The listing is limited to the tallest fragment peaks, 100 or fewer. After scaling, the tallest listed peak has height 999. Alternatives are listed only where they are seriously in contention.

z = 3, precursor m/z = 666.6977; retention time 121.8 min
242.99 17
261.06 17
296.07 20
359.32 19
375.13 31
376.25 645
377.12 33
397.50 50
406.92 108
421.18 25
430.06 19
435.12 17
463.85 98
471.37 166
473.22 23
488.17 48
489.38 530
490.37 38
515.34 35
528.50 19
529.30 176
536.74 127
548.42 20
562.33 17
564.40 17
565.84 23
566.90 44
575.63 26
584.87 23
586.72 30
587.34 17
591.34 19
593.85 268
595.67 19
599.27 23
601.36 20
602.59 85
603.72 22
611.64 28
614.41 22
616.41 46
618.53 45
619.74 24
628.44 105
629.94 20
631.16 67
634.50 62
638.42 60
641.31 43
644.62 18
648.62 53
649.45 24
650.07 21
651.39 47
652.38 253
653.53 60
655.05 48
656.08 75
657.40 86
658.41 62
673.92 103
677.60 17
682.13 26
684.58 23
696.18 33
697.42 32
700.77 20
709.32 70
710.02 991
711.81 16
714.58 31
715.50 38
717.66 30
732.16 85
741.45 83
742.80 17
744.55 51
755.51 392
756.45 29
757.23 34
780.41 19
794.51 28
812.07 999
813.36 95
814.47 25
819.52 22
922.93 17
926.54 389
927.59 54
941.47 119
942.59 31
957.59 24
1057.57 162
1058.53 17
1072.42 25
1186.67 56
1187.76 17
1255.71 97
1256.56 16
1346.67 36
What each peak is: 376.25 -> y(1) +K[+229.1629]; 489.38 -> y(2) +L; 652.38 -> y(3) +Y; 941.47 -> y(5) +EC[+57.0215]; 1072.42 -> y(6) +M; 536.74 -> y(6)^2+; 641.31 -> b(4); 813.36 -> b(6) +DG; 926.54 -> b(7) +L; 463.85 -> b(7)^2+; 1057.57 -> b(8) +M; 529.30 -> b(8)^2+; 1186.67 -> b(9) +E; 1346.67 -> b(10) +C[+57.0215]; 673.92 -> b(10)^2+; 755.51 -> b(11)^2+ +Y; 812.07 -> b(12)^2+ +L; 406.92 -> y(4)^2+ or b(6)^2+; 471.37 -> y(2)-18 or y(5)^2+; 377.12 -> y(1) isotope; 490.37 -> y(2) isotope; 653.53 -> y(3) isotope; 814.47 -> b(6) isotope; 927.59 -> b(7) isotope; 942.59 -> y(5) isotope; 1058.53 -> b(8) isotope; 1187.76 -> b(9) isotope
Top hit: [+229.1629]-LALNDGLMEC[+57.0215]YLK[+229.1629] (almost certain)
Mods: a TMT 6/10/11-plex tag on the N-terminus, carbamidomethylation on C10 and a TMT 6/10/11-plex tag on K13 | Chemical formula: C83[13C]8H150N18[15N]2O25S2 | Error: -0.9 ppm | Matched intensity: 56% | Cleavages seen: 8 of 12 | Source protein: Pleckstrin homology domain-containing family M member 1 (PLEKHM1, Q9Y4G2) | Residues: 124-136 | Protein's organism: Homo sapiens | Precursor neutral mass: 1997.071 Da

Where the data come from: The sample was taken from Homo sapiens. The peptides result from digestion with trypsin. Spectra were acquired by CID fragmentation; the instrument was Orbitrap Fusion Lumos. The fragment scans are low resolution (about ±0.5 m/z).